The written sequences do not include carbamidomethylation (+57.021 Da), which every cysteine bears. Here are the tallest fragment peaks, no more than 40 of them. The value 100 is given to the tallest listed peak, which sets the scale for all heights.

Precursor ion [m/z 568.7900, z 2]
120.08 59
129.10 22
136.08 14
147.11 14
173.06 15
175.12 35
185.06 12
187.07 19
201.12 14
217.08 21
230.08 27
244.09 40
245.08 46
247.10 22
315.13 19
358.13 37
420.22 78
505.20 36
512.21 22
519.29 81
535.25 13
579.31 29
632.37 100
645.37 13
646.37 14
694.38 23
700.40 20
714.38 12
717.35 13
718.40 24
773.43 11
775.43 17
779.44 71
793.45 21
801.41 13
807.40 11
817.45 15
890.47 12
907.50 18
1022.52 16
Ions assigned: [(175.12, "y1"), (420.22, "y4"), (519.29, "y5"), (632.37, "y6"), (779.44, "y7"), (907.50, "y8"), (1022.52, "y9"), (230.08, "b2"), (358.13, "b3"), (505.20, "b4"), (717.35, "b6"), (890.47, "y8-NH3"), (244.09, "internal DQ"), (120.08, "imm(F)")]
Candidate peptides:
1. [Carbamyl]-ADQFLVGTSR (0.99)
Chemical formula: C48H77N15O17 | Backbone bonds with an ion: 7 of 9 | Protein: Echinoderm microtubule-associated protein-like 4 (EML4, Q9HC35) | Residues: 563-572 | Neutral mass: 1135.565 Da | Stretches of unproven order: G7-S9

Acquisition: This one is from Homo sapiens. Sample conditions: run type: fraction series; strain: HEK293; material: cells; fraction: 03. Protease used: trypsin. Ions fragmented via HCD.